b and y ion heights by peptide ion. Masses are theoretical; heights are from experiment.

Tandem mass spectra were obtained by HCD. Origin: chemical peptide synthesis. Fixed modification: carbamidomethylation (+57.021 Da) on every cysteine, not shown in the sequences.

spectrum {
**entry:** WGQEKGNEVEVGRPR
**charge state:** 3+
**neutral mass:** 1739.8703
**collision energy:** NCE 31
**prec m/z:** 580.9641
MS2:
175.119=333 = y1;244.108=833 = b2;272.172=666 = y2;292.685=1666 = y5++;357.206=333 = y6++;372.167=1000 = b3;406.741=1999 = y7++;465.209=167 = b8++;471.262=333 = y8++;485.294=666 = y4
501.209=500 = b4;528.283=833 = y9++;556.794=9999 = y10++;579.265=167 = b10++;584.363=833 = y5;620.841=5331 = y11++;629.304=167 = b5;657.310=167 = b12++;685.363=5834 = y12++;713.405=666 = y6
749.392=2500 = y13++;777.903=7001 = y14++;783.887=3000 = b14++;929.411=500 = b8;1157.522=167 = b10
}

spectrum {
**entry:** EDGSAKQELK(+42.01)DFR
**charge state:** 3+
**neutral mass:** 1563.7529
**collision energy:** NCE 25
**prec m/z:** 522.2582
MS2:
175.119=400 = y1;245.077=1000 = b2;304.164=1999 = y4++;322.187=3200 = y2;360.706=1700 = y5++;437.214=5898 = y3;553.304=2900 = y8++;588.822=4399 = y9++;607.320=9999 = y4;632.338=2400 = y10++
660.849=8100 = y11++;718.362=2300 = y12++;720.404=1999 = y5;849.446=1100 = y6;958.448=700 = b9;977.505=300 = y7
}

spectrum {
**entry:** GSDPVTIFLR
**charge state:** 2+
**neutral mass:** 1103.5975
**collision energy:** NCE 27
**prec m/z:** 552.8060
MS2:
145.061=300 = b2;175.119=300 = y1;260.088=600 = b3;288.203=300 = y2;357.140=500 = b4;423.266=9999 = y7++;435.271=1700 = y3;456.209=500 = b5;480.779=1500 = y8++;548.355=1400 = y4
557.257=200 = b6;649.403=4699 = y5;670.341=200 = b7;748.472=1200 = y6;845.524=3501 = y7;960.551=500 = y8
}

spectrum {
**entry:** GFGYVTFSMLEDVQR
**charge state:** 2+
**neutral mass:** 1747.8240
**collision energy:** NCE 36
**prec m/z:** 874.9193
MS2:
175.119=3000 = y1;205.097=3501 = b2;262.119=5297 = b3;303.178=1000 = y2;402.246=6401 = y3;425.182=900 = b4;517.273=3000 = y4;524.250=100 = b5;646.315=1999 = y5;759.400=2500 = y6
890.440=2600 = y7;977.472=7299 = y8;1124.541=5400 = y9;1225.588=9999 = y10;1324.657=3701 = y11;1544.741=300 = y13
}

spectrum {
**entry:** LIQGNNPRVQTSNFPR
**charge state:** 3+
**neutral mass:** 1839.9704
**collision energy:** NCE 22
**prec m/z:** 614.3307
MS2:
227.175=1700 = b2;355.234=600 = b3;601.325=900 = y10++;640.341=100 = b6;658.347=300 = y11++;715.368=500 = y12++;721.363=100 = y6;743.879=3798 = y13++;807.908=9999 = y14++;864.450=300 = y15++
}

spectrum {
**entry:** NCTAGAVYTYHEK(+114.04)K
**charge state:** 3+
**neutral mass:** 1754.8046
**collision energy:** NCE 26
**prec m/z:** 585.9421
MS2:
147.113=300 = y1;275.081=3701 = b2;328.180=100 = y4++;376.129=500 = b3;389.251=600 = y2;409.711=100 = y5++;447.166=100 = b4;460.235=300 = y6++;518.293=400 = y3;541.767=1600 = y7++
591.301=1600 = y8++;626.820=1200 = y9++;655.330=6801 = y10++;674.293=100 = b7;690.849=7099 = y11++;741.373=9999 = y12++;818.416=800 = y5;821.388=700 = y13++;919.463=1000 = y6;1082.526=1600 = y7
1181.595=400 = y8;1309.654=200 = y10
}

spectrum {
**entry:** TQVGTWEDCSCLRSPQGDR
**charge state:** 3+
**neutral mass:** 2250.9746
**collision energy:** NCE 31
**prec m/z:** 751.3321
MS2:
175.119=1789 = y1;230.114=9789 = b2;329.182=1053 = b3;572.279=421 = y5;659.311=632 = y6;668.298=2946 = y11++;725.812=1473 = y12++;790.333=2527 = y13++;883.373=3579 = y14++;917.400=211 = b8
933.897=2210 = y15++;953.415=1053 = b16++;962.407=9999 = y16++;1011.941=9052 = y17++
}

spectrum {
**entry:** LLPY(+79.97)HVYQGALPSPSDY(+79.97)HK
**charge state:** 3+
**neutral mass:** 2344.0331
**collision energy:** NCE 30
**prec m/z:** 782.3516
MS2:
147.113=2199 = y1;227.175=2300 = b2;413.660=2600 = y6++;505.703=3701 = y8++;562.245=900 = y9++;576.268=800 = b9++;611.786=800 = b10++;803.385=800 = b6;826.313=5497 = y6;913.345=1999 = y7
966.448=700 = b7;1010.398=9999 = y8;1011.413=1999 = y16++;1059.940=3100 = y17++;1123.482=800 = y9;1222.566=2400 = b10;1335.650=700 = b11
}